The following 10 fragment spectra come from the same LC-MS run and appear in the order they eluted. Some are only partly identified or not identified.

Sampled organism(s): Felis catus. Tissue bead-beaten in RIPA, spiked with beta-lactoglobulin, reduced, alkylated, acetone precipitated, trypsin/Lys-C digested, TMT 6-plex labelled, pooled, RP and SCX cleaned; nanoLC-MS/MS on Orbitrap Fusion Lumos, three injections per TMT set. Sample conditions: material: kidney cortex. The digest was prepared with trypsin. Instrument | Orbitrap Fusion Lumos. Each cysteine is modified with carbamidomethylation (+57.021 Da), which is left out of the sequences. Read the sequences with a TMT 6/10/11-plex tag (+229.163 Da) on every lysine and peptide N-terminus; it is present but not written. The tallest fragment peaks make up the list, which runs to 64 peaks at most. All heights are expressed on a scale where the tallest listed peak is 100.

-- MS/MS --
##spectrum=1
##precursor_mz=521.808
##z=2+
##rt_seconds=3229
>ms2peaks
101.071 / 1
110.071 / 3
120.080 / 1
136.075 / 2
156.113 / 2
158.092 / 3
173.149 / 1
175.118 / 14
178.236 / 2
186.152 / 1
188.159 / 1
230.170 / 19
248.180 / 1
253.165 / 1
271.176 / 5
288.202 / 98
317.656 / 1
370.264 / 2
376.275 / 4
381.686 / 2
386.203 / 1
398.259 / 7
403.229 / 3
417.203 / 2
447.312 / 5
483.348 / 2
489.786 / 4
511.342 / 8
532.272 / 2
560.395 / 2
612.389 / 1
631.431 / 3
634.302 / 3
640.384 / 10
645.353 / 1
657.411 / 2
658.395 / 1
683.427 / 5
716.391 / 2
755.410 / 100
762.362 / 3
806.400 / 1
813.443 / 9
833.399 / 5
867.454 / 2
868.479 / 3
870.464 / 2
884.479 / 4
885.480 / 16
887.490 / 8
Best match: none found

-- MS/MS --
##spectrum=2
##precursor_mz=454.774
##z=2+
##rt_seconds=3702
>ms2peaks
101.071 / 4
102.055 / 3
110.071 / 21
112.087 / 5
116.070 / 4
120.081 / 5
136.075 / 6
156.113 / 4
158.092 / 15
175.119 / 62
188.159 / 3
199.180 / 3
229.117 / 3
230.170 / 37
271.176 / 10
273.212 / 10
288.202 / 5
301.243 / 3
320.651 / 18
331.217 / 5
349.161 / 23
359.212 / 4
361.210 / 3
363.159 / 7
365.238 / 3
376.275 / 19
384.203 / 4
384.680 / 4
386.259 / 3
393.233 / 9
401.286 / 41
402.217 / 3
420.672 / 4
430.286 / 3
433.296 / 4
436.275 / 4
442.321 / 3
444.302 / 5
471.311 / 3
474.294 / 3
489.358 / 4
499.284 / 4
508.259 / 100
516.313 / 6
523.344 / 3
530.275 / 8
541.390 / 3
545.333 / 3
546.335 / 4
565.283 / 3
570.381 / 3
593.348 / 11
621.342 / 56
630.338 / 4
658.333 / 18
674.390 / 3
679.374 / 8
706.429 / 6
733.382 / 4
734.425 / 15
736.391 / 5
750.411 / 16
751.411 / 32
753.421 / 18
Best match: unidentified

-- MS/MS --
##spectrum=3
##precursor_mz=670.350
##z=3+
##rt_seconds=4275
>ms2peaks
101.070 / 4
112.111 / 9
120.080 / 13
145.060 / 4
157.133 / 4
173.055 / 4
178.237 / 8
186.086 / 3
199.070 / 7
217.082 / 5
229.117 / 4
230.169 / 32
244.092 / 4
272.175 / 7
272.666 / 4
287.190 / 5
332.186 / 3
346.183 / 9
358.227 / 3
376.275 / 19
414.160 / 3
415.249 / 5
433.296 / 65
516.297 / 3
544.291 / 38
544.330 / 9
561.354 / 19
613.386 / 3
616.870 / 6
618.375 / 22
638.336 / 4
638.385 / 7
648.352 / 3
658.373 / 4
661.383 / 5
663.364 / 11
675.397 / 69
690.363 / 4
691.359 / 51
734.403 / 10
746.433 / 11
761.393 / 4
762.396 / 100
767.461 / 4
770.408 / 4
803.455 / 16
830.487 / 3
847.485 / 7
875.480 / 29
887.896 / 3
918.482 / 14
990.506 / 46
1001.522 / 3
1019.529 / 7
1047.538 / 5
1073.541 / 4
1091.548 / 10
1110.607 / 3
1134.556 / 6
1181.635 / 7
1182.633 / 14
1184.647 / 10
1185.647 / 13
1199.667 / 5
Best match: unassigned

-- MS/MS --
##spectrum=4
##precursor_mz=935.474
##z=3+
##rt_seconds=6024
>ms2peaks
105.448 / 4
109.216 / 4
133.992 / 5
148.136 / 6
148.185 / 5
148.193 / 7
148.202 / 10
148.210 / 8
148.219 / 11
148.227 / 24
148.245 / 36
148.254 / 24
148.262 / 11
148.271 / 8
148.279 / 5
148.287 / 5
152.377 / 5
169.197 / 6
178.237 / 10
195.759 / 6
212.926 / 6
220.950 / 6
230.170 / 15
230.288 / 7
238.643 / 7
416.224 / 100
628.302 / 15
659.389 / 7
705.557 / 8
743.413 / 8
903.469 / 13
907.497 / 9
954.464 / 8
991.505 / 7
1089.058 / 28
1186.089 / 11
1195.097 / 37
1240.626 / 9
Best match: no peptide assigned

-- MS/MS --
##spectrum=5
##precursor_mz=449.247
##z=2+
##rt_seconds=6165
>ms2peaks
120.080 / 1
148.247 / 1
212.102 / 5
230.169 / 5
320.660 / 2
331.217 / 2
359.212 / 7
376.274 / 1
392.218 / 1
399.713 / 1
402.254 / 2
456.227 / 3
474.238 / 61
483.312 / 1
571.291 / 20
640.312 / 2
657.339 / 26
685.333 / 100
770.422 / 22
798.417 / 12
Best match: unassigned

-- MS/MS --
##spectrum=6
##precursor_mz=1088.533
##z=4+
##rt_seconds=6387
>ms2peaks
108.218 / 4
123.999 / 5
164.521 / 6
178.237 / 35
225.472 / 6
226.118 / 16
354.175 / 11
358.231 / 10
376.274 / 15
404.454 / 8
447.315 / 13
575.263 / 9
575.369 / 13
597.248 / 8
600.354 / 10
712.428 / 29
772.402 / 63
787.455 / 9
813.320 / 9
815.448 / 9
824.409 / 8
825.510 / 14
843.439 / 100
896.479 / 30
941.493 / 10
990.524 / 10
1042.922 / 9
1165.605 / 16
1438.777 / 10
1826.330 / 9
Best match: no confident match

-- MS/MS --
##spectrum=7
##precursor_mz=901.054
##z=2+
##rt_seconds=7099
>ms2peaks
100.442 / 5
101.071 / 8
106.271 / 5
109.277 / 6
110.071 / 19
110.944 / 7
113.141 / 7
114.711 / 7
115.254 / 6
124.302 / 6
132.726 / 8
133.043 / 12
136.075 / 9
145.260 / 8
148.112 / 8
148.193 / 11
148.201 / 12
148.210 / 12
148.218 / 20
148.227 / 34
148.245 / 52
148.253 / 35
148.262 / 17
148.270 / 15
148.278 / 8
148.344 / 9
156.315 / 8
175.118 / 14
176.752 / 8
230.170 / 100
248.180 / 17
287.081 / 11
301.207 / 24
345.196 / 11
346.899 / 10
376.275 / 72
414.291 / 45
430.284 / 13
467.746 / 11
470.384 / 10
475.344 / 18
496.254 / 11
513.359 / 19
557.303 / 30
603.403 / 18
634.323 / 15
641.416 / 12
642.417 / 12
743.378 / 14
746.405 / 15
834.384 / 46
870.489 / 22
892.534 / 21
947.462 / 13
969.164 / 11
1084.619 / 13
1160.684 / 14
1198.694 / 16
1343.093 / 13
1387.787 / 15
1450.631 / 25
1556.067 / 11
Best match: unknown
Several fragments fit a peptide of similar m/z: ALVQNDTLLQVK [z=2] - y1 376.28, b2 414.29, y2 475.34, b3 513.36, y3 603.40, b4 641.42, b6 870.49, b8 1084.62

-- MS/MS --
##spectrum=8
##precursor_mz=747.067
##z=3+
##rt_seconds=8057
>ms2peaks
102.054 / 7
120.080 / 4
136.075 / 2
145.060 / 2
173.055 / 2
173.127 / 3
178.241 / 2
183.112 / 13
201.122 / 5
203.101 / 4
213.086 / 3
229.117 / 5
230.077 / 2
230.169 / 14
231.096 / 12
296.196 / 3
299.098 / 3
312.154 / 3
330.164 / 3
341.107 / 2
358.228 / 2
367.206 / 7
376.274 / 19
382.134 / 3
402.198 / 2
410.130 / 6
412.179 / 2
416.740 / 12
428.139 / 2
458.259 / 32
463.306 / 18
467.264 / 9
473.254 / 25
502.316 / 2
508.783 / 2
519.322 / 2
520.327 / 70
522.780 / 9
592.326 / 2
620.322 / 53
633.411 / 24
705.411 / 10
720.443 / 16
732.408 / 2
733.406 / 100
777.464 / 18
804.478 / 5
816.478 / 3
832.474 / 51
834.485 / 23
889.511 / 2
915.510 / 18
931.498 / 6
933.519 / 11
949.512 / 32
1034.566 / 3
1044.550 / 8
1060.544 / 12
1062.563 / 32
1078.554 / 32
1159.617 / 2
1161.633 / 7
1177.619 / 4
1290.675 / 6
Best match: unassigned

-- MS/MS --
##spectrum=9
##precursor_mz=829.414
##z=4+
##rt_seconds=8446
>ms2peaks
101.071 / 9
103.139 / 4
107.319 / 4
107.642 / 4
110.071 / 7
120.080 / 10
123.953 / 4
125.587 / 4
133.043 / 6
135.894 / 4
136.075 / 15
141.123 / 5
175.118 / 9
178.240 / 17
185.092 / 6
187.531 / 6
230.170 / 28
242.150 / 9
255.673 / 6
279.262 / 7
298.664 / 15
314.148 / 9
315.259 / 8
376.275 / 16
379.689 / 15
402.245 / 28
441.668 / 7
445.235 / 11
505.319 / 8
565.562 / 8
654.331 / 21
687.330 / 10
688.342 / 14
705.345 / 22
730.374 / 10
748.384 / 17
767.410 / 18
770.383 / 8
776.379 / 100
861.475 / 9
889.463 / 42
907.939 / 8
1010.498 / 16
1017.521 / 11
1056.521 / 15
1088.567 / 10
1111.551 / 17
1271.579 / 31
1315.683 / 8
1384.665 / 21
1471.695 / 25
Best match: unassigned

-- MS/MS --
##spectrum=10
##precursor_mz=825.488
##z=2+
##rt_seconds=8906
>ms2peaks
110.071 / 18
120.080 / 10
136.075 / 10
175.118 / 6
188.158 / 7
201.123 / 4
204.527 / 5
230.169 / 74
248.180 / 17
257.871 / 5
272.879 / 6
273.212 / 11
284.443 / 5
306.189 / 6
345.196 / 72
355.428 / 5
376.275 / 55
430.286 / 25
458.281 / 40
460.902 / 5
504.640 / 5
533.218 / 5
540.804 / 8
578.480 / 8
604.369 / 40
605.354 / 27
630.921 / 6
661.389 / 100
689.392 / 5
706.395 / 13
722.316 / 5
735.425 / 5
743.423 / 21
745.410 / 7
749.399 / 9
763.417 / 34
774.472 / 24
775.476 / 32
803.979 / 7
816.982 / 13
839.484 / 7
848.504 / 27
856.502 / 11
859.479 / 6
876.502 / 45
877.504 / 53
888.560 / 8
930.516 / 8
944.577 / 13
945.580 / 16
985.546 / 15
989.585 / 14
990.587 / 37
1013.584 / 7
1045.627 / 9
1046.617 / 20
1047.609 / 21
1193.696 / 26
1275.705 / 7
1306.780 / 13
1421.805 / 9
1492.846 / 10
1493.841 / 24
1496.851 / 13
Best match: not identified